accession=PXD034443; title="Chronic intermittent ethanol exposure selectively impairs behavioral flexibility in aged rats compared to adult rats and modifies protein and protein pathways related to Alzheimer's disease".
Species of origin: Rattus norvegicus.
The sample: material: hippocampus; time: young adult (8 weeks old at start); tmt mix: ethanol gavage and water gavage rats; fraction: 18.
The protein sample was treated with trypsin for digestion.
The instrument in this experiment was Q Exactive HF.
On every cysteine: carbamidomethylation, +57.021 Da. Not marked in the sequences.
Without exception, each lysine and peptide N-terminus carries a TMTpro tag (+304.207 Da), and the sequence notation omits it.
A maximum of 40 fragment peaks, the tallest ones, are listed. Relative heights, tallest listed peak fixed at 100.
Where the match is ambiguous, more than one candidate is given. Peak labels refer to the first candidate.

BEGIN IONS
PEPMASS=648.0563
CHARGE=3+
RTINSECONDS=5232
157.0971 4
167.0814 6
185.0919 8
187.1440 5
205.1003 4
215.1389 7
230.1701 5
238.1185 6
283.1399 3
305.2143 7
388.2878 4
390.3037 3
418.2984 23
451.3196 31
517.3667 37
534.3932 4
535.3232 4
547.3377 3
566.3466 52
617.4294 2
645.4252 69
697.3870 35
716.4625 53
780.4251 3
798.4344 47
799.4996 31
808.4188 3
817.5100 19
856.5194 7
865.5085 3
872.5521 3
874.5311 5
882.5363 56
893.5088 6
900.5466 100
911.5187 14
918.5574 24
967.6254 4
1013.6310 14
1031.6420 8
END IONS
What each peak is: 451.3196 y1 +K | 566.3466 y2 +D | 697.3870 y3 +M | 798.4344 y4 +T | 911.5187 y5 +L | 418.2984 b1 +I | 517.3667 b2 +V | 645.4252 b3 +Q | 716.4625 b4 +A | 817.5100 b5 +T | 918.5574 b6 +T | 1031.6420 b7 +L | 780.4251 y4-H2O | 893.5088 y5-H2O | 799.4996 b5-H2O | 900.5466 b6-H2O | 1013.6310 b7-H2O | 390.3037 a1 | 617.4294 a3 | 187.1440 int TL-CO | 215.1389 int TL | 305.2143 tag ion
Putative IDs:
1. IVQATTLLTMDK (99%)
Intensity explained: 82%
Backbone bonds with an ion: 11 of 11
Order taken from the database: none